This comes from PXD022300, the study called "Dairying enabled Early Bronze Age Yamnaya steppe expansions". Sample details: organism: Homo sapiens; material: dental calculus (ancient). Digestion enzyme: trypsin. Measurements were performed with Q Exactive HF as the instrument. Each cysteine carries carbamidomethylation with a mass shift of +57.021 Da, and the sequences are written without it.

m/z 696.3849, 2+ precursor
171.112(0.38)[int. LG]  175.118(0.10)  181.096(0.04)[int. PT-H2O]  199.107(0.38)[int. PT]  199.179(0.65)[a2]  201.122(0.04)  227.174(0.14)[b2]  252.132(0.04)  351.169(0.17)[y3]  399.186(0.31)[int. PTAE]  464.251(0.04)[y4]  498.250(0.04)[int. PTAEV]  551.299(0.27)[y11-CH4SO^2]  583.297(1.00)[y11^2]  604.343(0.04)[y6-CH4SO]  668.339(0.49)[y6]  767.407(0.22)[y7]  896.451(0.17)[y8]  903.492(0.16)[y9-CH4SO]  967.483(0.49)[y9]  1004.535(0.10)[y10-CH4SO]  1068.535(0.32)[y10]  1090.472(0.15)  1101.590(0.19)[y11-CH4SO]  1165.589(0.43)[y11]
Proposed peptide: LLPTAEVGFLGM[Oxidation]K, very high
Elemental formula: C64H106N14O18S
Calculated mass: 1390.7530 Da
Mass error: +1.6 ppm
Cleavages seen: 8 of 12
Precursor neutral mass: 1390.755 Da
Stretches of unproven order: G8-F9, G11-K13